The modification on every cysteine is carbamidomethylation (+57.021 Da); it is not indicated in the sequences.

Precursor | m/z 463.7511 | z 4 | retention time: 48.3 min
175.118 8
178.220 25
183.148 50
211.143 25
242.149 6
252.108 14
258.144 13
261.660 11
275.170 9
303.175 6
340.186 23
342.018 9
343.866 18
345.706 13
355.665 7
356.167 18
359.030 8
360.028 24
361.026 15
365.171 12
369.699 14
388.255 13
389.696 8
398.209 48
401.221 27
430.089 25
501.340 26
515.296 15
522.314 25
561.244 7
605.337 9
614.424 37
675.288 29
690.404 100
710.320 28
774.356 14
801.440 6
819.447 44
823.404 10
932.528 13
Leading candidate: HNSK[GG]EIPIEPAPHLR 99%
Modified residues: a diglycine remnant of ubiquitin on K4
Formula: C81H130N26O24
Monoisotopic mass: 1850.9751 Da
Error: +0.1 ppm
Bond coverage: 8 of 14
Protein's organism: Homo sapiens
Residues the ladder does not order: H1-N2, S3-E5, P10-A11, P12-L14
Explained peaks:
mz,ion
175.118,y1
183.148,int IP-CO
211.143,int IP
252.108,b2
261.660,y4^2
340.186,int EIP
343.866,y9^3
345.706,y6^2
355.665,b5^2
401.221,y7-H2O^2
515.296,y9^2
522.314,y4
690.404,y6
710.320,b5
801.440,y7-H2O
819.447,y7
823.404,b6
932.528,y8

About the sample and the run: Sample from Homo sapiens. Conditions of this sample: strain: HEK293T; material: cells; extract: K-ε-GG ubiquitin remnant peptide enrichment. Enzyme: trypsin. How were the spectra acquired? On Orbitrap Fusion Lumos, using HCD.